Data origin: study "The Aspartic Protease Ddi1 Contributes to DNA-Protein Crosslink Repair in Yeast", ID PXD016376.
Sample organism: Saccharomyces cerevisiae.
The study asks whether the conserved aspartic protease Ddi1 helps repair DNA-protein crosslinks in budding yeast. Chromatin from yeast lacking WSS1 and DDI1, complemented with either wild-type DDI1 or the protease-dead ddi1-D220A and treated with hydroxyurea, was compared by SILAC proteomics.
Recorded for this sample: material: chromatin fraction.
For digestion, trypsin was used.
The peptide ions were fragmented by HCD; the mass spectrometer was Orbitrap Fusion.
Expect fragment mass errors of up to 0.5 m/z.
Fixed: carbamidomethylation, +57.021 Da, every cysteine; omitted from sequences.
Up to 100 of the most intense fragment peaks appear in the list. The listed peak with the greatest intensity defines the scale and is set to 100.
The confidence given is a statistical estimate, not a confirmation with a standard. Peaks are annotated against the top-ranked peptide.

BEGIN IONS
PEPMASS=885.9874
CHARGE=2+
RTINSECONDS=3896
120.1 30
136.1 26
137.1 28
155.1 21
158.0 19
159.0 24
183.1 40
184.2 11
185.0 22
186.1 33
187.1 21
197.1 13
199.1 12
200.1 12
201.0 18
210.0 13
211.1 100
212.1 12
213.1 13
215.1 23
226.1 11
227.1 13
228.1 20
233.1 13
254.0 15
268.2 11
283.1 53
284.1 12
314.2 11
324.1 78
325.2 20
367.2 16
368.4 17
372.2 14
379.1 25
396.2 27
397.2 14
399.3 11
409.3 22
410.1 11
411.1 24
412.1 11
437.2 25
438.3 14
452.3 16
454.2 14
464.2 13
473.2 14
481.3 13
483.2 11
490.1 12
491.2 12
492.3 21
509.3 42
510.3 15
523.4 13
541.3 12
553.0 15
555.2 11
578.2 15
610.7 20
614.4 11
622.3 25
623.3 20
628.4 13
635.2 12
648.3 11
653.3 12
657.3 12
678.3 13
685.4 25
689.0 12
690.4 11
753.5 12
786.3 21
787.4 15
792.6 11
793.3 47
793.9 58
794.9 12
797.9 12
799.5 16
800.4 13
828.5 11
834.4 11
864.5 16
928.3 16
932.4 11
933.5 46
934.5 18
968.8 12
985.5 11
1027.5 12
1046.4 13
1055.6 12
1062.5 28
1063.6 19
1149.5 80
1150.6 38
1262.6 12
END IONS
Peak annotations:
* 155.1 = y1
* 268.2 = y2
* 367.2 = y3
* 454.2 = y4
* 541.3 = y5
* 628.4 = y6
* 685.4 = y7
* 786.3 = y8
* 933.5 = y9
* 1062.5 = y10
* 1149.5 = y11
* 1262.6 = y12
* 793.9 = y15 2+
* 186.1 = b2
* 283.1 = b3
* 396.2 = b4
* 509.3 = b5
* 622.3 = b6
* 985.5 = b9
* 137.1 = y1-H2O
* 437.2 = y4-NH3
* 379.1 = b4-NH3
* 491.2 = b5-H2O
* 492.3 = b5-NH3
* 481.3 = a5
* 120.1 = imm F
* 510.3 = b5 iso1
* 934.5 = y9 iso1
* 1063.6 = y10 iso1
* 1150.6 = y11 iso1
Possible identities:
- NAPLLLSEFTGSSSVLK[Label:13C(6)15N(2)] (99%)
PTMs: a heavy SILAC label on K17 | Explained intensity: 39% | Taxon: Saccharomyces cerevisiae